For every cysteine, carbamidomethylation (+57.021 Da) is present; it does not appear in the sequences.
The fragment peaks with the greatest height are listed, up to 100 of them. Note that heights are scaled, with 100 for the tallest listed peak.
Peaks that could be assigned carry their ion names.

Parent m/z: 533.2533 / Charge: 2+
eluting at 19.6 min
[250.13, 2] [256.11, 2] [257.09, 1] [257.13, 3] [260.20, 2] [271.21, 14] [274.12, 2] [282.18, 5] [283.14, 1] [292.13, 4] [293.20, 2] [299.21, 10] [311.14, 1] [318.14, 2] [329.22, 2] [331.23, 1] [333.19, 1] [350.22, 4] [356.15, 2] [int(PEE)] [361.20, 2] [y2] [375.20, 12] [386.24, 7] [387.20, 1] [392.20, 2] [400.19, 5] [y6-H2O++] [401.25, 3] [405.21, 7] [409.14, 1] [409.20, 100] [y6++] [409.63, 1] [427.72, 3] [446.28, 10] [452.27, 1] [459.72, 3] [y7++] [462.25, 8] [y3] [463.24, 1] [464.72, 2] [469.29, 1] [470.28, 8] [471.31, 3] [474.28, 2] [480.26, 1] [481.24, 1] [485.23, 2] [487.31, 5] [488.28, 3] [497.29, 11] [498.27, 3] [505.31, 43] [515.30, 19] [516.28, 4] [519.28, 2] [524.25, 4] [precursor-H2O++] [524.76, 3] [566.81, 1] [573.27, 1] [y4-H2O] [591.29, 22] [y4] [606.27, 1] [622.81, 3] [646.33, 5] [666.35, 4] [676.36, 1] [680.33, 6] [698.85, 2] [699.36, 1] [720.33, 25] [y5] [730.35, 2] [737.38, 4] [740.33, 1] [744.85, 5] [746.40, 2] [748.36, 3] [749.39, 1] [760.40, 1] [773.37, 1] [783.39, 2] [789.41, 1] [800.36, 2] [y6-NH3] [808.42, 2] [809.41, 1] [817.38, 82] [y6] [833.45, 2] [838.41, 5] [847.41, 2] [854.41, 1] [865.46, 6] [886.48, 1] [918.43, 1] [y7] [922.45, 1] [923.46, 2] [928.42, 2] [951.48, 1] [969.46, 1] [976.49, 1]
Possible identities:
* FTPEETWR, 0.99
Elemental formula: C49H68N12O15 | Monoisotopic mass: 1064.4927 Da | Precursor mass error: -0.6 ppm | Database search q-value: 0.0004 | Source protein: Heavy metal efflux pump, CzcA family (MXAN_7437, Q1CVN1) | Position in protein: 618-625 | Order not shown by the fragments: W7-R8

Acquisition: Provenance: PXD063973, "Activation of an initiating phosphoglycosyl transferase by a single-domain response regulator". Taxonomy: Myxococcus xanthus DK 1622. Experimental condition: strain: DK1622 background; material: cells. Proteolytic enzyme: trypsin. Spectra from Orbitrap Exploris 480, fragmentation method HCD.